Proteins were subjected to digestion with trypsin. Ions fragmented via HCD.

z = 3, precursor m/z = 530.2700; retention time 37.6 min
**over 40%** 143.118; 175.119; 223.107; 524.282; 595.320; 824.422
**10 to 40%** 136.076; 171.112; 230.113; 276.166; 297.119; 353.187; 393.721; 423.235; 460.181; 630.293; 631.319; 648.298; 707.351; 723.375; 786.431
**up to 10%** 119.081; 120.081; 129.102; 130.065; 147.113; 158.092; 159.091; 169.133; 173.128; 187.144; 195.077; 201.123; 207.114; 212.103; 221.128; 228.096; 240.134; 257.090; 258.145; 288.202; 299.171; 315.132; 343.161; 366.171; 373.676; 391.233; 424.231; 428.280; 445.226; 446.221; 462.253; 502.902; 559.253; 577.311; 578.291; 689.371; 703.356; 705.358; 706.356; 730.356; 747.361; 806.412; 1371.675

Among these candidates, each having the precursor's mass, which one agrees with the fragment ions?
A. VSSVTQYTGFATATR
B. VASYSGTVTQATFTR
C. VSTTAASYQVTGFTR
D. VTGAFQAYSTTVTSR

B. b and y ion matches: 4 for A, 10 for B, 3 for C and 3 for D.

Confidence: 99%
Fragment assignments: 120.081 [Imm-F], 136.076 [Imm-Y], 143.118 [a2], 158.092 [y1-NH3], 171.112 [b2], 173.128 [int TV-CO], 175.119 [y1], 201.123 [int TV], 212.103 [int TQ-H2O], 230.113 [int TQ], 240.134 [b3-H2O], 258.145 [b3], 276.166 [y2], 353.187 [y6-H2O 2+], 423.235 [y3], 462.253 [y8 2+], 524.282 [y4], 577.311 [y5-H2O], 578.291 [y5-NH3], 595.320 [y5], 648.298 [b7-H2O], 706.356 [y6-NH3], 723.375 [y6], 747.361 [b8-H2O], 806.412 [y7-H2O], 824.422 [y7]